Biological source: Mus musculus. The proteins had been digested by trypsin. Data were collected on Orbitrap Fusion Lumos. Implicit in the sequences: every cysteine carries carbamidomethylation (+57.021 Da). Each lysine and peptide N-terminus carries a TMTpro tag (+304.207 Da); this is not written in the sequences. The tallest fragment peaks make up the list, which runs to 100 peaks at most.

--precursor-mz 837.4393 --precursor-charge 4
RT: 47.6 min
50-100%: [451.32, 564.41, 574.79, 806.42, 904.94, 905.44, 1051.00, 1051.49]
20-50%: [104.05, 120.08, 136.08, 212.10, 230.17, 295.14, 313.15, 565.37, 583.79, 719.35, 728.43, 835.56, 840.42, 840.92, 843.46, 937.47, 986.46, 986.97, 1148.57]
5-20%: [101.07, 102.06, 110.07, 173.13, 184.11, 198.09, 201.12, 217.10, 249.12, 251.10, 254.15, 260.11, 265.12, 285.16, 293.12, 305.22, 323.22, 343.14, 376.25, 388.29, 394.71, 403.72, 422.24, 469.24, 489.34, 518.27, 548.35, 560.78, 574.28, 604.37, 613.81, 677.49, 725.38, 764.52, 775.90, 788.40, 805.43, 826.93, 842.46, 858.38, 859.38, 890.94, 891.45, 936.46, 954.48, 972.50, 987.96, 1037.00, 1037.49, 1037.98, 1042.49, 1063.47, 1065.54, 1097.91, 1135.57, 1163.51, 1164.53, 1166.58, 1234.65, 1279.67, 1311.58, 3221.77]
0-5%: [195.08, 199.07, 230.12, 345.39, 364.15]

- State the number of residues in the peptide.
  Its length is 24 residues.

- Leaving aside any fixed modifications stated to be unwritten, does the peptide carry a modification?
  No, nothing to report.

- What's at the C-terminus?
  It is lysine (K).

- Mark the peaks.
  102.06 is Imm-E, 136.08 is Imm-Y, 295.14 is internal PNT-H2O, 305.22 is tag ion, 313.15 is internal PNT, 376.25 is b1, 451.32 is y1, 564.41 is y2, 613.81 is b8^2+, 677.49 is y3, 725.38 is b4, 764.52 is y4, 775.90 is b11^2+, 835.56 is y5, 840.42 is b12^2+, 840.92 is b12^2+ isotope, 904.94 is b13^2+, 905.44 is b13^2+ isotope, 986.46 is b14^2+, 986.97 is b14^2+ isotope, 1051.00 is b15^2+, 1051.49 is b15^2+ isotope

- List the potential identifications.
  AAYDREESPNLEEYEPNTVASLLK [99%]

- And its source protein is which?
  RalA-binding protein 1 (Ralbp1, Q62172), residues 245 to 268.

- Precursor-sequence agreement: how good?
  Error +1.7 ppm vs. calculated m/z 837.4379.